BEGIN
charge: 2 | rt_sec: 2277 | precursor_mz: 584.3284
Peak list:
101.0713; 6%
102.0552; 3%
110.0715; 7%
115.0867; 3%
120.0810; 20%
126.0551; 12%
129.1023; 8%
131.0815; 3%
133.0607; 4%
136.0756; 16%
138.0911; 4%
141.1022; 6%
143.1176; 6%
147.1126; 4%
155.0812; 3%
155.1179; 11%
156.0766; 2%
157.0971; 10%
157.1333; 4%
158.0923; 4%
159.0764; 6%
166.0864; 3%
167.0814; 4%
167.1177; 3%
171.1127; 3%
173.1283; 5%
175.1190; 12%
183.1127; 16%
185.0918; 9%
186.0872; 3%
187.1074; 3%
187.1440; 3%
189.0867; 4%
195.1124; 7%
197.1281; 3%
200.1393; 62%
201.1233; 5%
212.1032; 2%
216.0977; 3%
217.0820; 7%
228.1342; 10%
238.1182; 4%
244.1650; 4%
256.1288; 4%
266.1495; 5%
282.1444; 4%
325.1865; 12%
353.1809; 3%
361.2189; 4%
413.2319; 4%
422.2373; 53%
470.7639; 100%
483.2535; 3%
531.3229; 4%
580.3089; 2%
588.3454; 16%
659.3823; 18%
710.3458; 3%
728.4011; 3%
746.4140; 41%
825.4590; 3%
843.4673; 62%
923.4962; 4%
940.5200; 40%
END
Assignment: NLPPSAGGLVSR [almost certain, 99%]
Modifications: none
Elemental formula: C50H86N16O16
Calculated monoisotopic mass: 1166.6408 Da
Precursor error: +1.3 ppm
Explained intensity: 76%
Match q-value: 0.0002
Order not shown by the fragments: N1-L2, G8-L9, V10-S11
Peak annotations: y10++ at 470.7639, a2+ at 200.1393, y9+ at 843.4673, b4+ at 422.2373, y8+ at 746.4140, y10+ at 940.5200, y7+ at 659.3823, y6+ at 588.3454, y1+ at 175.1190, b3+ at 325.1865, b2+ at 228.1342, int. PS-CO at 157.0971, int. PS at 185.0918, int. PP at 195.1124, int. GL-CO at 143.1176, int. SA at 159.0764, y3+ at 361.2189, int. PPS at 282.1444, int. PSA-H2O at 238.1182, y9-H2O++ at 413.2319, int. PSA at 256.1288, y5+ at 531.3229, y1-NH3+ at 158.0923, int. PS-H2O at 167.0814, y10-NH3+ at 923.4962, int. SA-CO at 131.0815, int. VS at 187.1074, int. PP-CO at 167.1177, int. AGG at 186.0872, int. PPSA at 353.1809, y9-H2O+ at 825.4590, y8-H2O+ at 728.4011, int. GL at 171.1127, int. SAG at 216.0977, int. PSAGGL at 483.2535, b6+ at 580.3089

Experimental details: organism=Synechococcus elongatus PCC 7942 = FACHB-805. The study examines how thylakoid membranes and photosynthetic complexes are formed in the cyanobacterium Synechococcus elongatus PCC 7942. Thylakoid biogenesis was modulated by light: cultures were grown 14 days under growth light or high light, then the high-light culture was moved to low light for 5 days. Thylakoid membrane proteomes were compared across these stages by label-free quantification. Conditions of this sample: strain: PCC 7942; material: isolated thylakoid membranes; genotype: wild type; medium: BG11; treatment: growth light (40 µmol photons m-2 s-1); time: 14 days. Digestion of the proteins employed trypsin. MS used: Q Exactive.